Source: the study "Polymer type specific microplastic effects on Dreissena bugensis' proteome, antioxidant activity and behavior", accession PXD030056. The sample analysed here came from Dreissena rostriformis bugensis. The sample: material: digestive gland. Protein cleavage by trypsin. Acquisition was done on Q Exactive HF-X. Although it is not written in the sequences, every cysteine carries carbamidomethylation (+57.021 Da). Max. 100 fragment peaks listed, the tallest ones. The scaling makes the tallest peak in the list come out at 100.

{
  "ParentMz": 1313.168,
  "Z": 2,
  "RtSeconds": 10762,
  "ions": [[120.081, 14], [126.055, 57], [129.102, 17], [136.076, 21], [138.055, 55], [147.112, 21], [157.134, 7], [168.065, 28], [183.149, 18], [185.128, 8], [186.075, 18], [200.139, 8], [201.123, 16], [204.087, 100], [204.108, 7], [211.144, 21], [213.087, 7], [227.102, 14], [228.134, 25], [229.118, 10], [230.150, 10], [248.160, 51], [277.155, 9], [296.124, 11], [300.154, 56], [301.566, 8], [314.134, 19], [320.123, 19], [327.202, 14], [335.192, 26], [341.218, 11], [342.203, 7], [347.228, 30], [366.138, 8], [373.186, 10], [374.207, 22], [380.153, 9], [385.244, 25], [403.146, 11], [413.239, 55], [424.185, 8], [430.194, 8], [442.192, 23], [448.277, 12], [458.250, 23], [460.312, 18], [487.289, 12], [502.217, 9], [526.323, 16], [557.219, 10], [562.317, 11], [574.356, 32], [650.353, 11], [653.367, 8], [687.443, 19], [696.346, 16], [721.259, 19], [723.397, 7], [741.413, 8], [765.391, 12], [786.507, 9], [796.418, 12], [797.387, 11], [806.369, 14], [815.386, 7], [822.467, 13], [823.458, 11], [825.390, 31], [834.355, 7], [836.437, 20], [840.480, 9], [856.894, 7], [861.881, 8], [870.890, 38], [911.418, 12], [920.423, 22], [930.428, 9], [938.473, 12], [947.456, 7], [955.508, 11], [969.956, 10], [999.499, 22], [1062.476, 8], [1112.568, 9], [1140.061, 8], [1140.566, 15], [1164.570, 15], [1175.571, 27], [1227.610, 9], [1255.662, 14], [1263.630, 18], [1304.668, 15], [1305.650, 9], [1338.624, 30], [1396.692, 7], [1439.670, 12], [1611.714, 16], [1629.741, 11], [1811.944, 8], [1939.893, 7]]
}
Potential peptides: {"DGFISAAERDIYTGDEVVINIVTK": "99%"}
Monoisotopic mass: 2624.3334 Da | Backbone bonds with an ion: 16 of 23 | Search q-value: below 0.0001
Ions assigned: 248.160 y2 | 870.890 b16++ | 574.356 y5 | 1338.624 b12 | 347.228 y3 | 1175.571 b11 | 920.423 b17++ | 136.076 Y immonium | 147.112 y1 | 320.123 b3 | 687.443 y6 | 460.312 y4 | 129.102 y1-H2O | 1611.714 b15 | 1304.668 precursor-NH3++ | 1140.566 b21++ isotope | 806.369 b15++ | 327.202 int(VIN) | 120.081 F immonium | 1255.662 y23++ | 1439.670 b13 | 911.418 b17-H2O++ | 341.218 int(INI) | 403.146 int(TGDE) | 969.956 b18++ | 230.150 y2-H2O | 930.428 b9-NH3 | 786.507 y7 | 1140.061 b21++ | 1062.476 b10 | 861.881 b16-H2O++ | 947.456 b9